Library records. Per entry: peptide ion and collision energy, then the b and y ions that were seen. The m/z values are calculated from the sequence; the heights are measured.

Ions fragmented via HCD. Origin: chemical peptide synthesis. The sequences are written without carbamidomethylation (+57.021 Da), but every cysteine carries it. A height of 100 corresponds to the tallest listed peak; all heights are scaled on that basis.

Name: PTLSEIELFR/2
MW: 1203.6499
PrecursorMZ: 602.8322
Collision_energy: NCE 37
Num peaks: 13
175.119 23 y1
199.108 45 b2
312.192 4 b3
322.187 8 y2
399.224 3 b4
435.271 21 y3
528.266 3 b5
564.314 19 y4
677.398 38 y5
806.441 24 y6
893.473 100 y7
1006.557 81 y8
1107.604 66 y9

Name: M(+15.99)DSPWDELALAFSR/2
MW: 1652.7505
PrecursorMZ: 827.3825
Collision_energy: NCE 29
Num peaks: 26
175.119 6 y1
262.151 13 y2
263.070 64 b2
350.102 45 b3
409.219 22 y3
447.154 2 b4
480.257 40 y4
593.341 27 y5
604.309 2 y10++
633.234 3 b5
652.835 39 y11++
664.378 38 y6
696.351 12 y12++
748.261 4 b6
777.462 25 y7
877.303 3 b7
906.504 31 y8
990.387 4 b8
1021.531 49 y9
1061.424 5 b9
1174.509 3 b10
1207.611 22 y10
1245.546 2 b11
1304.663 100 y11
1391.695 14 y12
1506.722 3 y13

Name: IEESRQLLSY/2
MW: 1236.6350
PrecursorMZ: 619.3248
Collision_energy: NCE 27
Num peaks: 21
182.081 36 y1
243.134 30 b2
269.113 93 y2
372.188 11 b6++
382.197 8 y3
428.730 21 b7++
485.272 11 b8++
495.281 1 y4
498.261 2 y8++
528.788 17 b9++
562.783 1 y9++
615.310 4 b5
623.340 1 y5
743.368 14 b6
779.441 3 y6
856.452 53 b7
866.473 10 y7
969.536 100 b8
995.516 43 y8
1056.568 20 b9
1124.558 15 y9

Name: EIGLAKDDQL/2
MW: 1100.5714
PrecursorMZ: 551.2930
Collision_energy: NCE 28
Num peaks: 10
132.102 31 y1
243.134 34 b2
260.160 10 y2
300.155 14 b3
618.309 16 y5
689.346 63 y6
802.430 8 y7
842.425 26 b8
859.452 100 y8
970.484 12 b9

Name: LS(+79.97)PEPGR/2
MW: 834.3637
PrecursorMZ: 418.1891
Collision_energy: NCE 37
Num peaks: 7
175.119 17 y1
232.140 2 y2
278.148 4 y5++
281.090 4 b2
329.193 100 y3
458.236 20 y4
555.289 26 y5

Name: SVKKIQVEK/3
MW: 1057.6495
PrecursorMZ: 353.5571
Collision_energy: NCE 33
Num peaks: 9
147.113 100 y1
187.108 17 b2
276.155 23 y2
372.734 11 y6++
375.224 24 y3
436.782 22 y7++
503.282 17 y4
616.366 45 y5
744.461 47 y6

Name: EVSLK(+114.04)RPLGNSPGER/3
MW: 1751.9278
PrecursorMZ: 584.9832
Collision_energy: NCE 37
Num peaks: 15
175.119 18 y1
229.118 10 b2
229.622 6 y4++
361.183 4 y3
458.236 21 y4
541.789 22 y10++
545.268 11 y5
659.311 6 y6
662.858 37 y11++
716.332 16 y7
719.400 22 y12++
762.916 100 y13++
812.450 5 y14++
829.416 4 y8
926.469 26 y9

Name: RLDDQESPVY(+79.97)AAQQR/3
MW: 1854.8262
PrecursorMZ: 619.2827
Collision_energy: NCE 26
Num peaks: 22
175.119 3 y1
303.178 2 y2
314.656 1 b5++
379.177 4 b6++
422.693 4 b7++
431.236 6 y3
471.220 3 b8++
500.246 5 b4
502.273 10 y4
506.734 100 y8++
550.250 12 y9++
573.310 12 y5
628.305 7 b5
642.269 4 b10++
677.787 1 b11++
757.348 20 b6
816.340 23 y6
844.380 50 b7
915.408 6 y7
1012.461 19 y8
1040.501 8 b9
1099.493 3 y9

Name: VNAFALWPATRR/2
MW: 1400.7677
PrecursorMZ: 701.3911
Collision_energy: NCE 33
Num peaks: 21
175.119 64 y1
214.119 61 b2
285.156 79 b3
331.220 3 y2
393.722 17 y6++
432.224 10 b4
450.264 10 y7++
485.783 13 y8++
503.261 25 b5
559.317 20 y9++
594.835 32 y10++
600.358 100 y5
616.345 19 b6
651.857 40 y11++
786.437 40 y6
802.425 10 b7
899.521 26 y7
970.558 25 y8
1117.626 11 y9
1188.664 7 y10
1227.663 20 b11